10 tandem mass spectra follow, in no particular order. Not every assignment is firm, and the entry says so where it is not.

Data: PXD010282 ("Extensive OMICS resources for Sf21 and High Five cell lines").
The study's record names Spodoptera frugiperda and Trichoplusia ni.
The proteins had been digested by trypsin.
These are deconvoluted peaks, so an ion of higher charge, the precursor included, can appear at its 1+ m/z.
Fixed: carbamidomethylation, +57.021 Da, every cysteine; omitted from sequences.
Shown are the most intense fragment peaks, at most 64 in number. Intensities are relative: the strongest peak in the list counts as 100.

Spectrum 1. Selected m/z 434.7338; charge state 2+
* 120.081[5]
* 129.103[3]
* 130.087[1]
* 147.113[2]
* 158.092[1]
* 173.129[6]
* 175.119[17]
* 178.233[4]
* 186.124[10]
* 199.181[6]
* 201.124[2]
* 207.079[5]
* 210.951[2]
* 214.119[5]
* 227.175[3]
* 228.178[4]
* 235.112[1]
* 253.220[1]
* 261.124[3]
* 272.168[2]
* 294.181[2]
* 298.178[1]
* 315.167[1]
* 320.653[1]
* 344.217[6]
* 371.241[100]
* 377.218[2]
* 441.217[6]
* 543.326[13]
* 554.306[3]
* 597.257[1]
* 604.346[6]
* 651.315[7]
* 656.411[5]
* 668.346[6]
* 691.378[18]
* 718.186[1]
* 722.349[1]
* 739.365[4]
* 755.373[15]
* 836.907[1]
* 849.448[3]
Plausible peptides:
* LSNIM(+15.99)FK [95%]
Cleavages seen: 6 of 6 | Precursor neutral mass: 867.453 Da
Peak assignments:
m/z 120.081: immonium F
m/z 129.103: y1-H2O
m/z 130.087: y1-NH3
m/z 147.113: y1
m/z 173.129: a2
m/z 201.124: b2
m/z 294.181: y2
m/z 315.167: b3
m/z 377.218: y3-CH4SO
m/z 441.217: y3
m/z 554.306: y4
m/z 604.346: y5-CH4SO
m/z 651.315: y5-NH3
m/z 668.346: y5
m/z 691.378: y6-CH4SO
m/z 722.349: b6
m/z 755.373: y6

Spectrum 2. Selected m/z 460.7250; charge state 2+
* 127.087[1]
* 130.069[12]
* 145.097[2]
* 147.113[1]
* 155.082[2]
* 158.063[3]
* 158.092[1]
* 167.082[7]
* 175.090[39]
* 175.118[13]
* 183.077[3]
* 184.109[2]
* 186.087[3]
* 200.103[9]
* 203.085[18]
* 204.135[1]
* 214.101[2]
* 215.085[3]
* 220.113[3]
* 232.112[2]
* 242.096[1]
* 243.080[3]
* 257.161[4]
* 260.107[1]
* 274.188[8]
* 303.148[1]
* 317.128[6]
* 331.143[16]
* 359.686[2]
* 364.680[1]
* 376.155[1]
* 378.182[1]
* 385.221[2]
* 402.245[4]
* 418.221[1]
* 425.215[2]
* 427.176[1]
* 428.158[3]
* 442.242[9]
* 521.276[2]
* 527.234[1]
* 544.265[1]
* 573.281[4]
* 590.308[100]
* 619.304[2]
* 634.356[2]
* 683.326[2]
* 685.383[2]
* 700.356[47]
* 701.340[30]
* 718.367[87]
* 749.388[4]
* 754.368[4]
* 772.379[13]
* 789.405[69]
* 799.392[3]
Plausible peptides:
* MAQMGQVR [95%]
Cleavages seen: 6 of 7 | Protein: Programmed cell death protein 5 (LOC113496100, A0A7E5VRV6) | Taxon: Trichoplusia ni | Precursor neutral mass: 919.435 Da
Peak assignments:
m/z 158.092: y1-NH3
m/z 175.090: a2
m/z 175.118: y1
m/z 186.087: int(GQ)
m/z 200.103: int(AQ)
m/z 203.085: b2
m/z 232.112: int(QM-CO)
m/z 257.161: y2-NH3
m/z 260.107: int(QM)
m/z 274.188: y2
m/z 303.148: a3
m/z 317.128: int(QMG)
m/z 331.143: b3
m/z 359.686: y6 2+
m/z 385.221: y3-NH3
m/z 402.245: y3
m/z 442.242: y4-NH3
m/z 573.281: y5-NH3
m/z 590.308: y5
m/z 701.340: y6-NH3
m/z 718.367: y6
m/z 772.379: y7-NH3
m/z 789.405: y7

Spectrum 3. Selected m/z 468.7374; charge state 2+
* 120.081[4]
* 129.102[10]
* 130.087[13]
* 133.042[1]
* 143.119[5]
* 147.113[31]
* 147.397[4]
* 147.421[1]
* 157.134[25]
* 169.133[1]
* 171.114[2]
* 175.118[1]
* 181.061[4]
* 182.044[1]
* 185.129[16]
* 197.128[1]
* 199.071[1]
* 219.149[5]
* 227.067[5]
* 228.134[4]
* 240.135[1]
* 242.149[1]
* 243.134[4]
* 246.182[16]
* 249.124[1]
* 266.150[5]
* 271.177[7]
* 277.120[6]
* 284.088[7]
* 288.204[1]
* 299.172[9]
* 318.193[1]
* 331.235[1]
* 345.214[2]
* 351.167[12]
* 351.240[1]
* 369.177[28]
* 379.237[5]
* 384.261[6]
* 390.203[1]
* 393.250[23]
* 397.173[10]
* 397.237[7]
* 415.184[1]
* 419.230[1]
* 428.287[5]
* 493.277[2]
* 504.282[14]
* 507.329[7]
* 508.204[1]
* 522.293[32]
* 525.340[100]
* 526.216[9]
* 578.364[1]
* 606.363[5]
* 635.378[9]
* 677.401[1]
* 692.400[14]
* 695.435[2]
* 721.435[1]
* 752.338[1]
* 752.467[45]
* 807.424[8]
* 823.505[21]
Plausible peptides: unassigned
Precursor neutral mass: 935.460 Da

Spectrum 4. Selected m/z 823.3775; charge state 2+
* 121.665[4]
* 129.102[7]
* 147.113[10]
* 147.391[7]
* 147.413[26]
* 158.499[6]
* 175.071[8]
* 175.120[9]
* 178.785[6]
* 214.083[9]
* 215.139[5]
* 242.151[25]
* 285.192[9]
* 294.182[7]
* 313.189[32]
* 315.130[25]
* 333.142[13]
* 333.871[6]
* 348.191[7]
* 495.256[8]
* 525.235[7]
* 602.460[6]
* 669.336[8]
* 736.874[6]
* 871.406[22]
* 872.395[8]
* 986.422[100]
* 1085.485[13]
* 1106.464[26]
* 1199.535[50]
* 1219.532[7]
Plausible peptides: no reliable match
Precursor neutral mass: 1644.740 Da

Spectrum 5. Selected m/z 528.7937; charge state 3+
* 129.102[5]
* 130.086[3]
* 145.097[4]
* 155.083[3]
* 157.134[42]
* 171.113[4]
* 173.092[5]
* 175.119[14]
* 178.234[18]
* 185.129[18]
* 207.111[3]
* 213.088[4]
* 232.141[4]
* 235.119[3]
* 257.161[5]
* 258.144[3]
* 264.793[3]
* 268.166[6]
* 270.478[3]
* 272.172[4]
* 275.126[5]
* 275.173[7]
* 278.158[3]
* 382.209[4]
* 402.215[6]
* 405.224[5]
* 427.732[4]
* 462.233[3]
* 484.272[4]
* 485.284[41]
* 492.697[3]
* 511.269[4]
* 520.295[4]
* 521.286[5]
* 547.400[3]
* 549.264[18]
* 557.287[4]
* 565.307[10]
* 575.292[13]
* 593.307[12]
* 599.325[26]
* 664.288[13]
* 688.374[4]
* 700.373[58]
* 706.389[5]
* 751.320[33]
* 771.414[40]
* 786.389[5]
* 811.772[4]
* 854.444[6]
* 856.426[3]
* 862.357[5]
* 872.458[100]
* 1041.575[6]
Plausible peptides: unidentified
Precursor neutral mass: 1583.359 Da

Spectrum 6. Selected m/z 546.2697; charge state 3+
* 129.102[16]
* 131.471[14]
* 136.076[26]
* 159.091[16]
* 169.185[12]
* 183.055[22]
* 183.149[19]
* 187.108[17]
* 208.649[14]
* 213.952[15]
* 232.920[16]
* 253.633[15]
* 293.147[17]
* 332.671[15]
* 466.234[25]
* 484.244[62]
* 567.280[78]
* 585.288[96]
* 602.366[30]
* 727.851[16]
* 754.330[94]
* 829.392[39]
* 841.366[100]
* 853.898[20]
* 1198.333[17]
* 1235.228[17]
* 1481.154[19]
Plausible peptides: no reliable match
Precursor neutral mass: 1635.787 Da

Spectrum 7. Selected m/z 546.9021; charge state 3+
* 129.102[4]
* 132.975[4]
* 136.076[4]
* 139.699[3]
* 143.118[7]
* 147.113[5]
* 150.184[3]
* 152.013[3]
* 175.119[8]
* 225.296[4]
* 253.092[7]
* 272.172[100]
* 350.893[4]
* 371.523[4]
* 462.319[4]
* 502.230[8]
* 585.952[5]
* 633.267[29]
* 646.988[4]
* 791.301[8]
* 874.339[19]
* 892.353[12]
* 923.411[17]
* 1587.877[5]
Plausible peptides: no confident match
Precursor neutral mass: 1637.684 Da

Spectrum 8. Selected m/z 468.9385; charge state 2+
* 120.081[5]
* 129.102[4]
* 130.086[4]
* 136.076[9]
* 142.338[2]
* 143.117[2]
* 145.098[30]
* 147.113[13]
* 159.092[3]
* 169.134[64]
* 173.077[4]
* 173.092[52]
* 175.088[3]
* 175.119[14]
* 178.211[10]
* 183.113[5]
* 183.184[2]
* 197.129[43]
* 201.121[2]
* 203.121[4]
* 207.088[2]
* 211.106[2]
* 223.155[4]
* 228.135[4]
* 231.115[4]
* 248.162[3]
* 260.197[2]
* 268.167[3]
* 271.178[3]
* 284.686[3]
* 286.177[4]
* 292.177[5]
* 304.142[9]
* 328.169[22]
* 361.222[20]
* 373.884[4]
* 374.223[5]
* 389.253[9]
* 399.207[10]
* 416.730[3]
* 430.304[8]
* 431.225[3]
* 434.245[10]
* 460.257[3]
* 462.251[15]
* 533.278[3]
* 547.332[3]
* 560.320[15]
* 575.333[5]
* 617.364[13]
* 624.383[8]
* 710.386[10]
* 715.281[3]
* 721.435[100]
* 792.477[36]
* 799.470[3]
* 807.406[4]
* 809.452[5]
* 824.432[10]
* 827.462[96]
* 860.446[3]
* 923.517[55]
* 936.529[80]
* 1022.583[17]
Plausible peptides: unidentified
Precursor neutral mass: 935.862 Da

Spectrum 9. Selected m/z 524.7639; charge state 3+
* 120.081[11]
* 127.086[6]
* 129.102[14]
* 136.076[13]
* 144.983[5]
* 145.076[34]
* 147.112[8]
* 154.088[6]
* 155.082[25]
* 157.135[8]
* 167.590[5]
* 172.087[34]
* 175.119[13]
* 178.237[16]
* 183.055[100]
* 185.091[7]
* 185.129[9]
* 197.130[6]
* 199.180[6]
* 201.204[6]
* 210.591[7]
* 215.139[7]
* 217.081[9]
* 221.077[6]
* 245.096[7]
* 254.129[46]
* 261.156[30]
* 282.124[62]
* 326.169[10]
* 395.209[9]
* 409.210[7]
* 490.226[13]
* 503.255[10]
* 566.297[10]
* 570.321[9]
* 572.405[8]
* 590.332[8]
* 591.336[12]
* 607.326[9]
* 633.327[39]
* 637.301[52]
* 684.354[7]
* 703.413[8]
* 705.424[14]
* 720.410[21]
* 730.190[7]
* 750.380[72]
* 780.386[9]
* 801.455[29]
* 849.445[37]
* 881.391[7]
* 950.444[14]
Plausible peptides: no reliable match
Precursor neutral mass: 1571.270 Da

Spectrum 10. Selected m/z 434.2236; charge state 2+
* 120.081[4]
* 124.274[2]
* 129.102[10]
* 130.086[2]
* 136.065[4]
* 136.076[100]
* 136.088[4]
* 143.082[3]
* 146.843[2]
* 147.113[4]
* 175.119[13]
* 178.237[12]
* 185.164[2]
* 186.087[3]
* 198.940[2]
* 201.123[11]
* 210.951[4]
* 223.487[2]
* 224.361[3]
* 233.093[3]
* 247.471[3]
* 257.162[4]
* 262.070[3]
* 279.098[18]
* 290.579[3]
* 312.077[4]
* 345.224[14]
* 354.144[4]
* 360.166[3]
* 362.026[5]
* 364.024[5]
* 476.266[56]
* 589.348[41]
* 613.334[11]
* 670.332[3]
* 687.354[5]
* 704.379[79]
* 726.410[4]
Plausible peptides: no confident match
Precursor neutral mass: 866.433 Da